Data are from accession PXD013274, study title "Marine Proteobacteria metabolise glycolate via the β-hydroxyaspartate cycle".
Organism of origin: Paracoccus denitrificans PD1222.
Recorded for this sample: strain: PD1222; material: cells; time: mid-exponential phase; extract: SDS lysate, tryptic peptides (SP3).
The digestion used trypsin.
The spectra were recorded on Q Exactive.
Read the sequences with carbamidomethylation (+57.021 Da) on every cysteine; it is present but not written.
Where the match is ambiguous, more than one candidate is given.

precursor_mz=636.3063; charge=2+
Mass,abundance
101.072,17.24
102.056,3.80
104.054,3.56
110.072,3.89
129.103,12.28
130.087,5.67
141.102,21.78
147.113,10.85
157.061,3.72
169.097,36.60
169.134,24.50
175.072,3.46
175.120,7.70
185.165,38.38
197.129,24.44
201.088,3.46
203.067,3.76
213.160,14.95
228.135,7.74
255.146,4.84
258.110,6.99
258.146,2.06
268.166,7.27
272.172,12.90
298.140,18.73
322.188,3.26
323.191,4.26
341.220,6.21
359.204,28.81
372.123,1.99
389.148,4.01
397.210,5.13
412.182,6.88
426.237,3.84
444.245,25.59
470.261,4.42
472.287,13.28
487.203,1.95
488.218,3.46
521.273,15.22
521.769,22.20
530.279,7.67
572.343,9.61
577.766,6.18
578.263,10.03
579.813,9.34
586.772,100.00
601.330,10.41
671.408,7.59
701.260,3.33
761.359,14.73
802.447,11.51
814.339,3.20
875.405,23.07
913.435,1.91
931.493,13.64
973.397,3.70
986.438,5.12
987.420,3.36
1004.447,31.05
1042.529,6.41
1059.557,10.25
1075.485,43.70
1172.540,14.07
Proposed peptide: VPAENCEISPR, high, 99%
Chemical formula: C52H86N16O19S
Calculated mass: 1270.5976 Da
Precursor error: +0.4 ppm
Bonds covered: 10 of 10
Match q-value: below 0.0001
Protein: ornithine decarboxylase (Pden_2321, A1B4G8)
Protein positions: 136-146
Species: Paracoccus denitrificans
Observed mass: 1270.598 Da
Identified fragments: 102.06 imm(E); 141.10 internal PA-CO; 169.10 internal PA; 169.13 a2; 175.12 y1; 197.13 b2; 201.09 internal AE; 255.15 y2-NH3; 268.17 b3; 272.17 y2; 298.14 internal PAE; 359.20 y3; 397.21 b4; 412.18 internal PAEN; 472.29 y4; 577.77 y10-H2O++; 578.26 y10-NH3++; 586.77 y10++; 601.33 y5; 701.26 internal PAENCE; 761.36 y6; 875.41 y7; 986.44 y8-H2O; 987.42 y8-NH3; 1004.45 y8; 1075.49 y9; 1172.54 y10
Likely interfering peptide: IVQEMVKPAEK, charge 2, m/z 636.36; its peaks: 147.11 y1; 213.16 b2; 341.22 b3; 444.25 y4; 470.26 b4; 572.34 y5; 671.41 y6; 802.45 y7; 931.49 y8; 1059.56 y9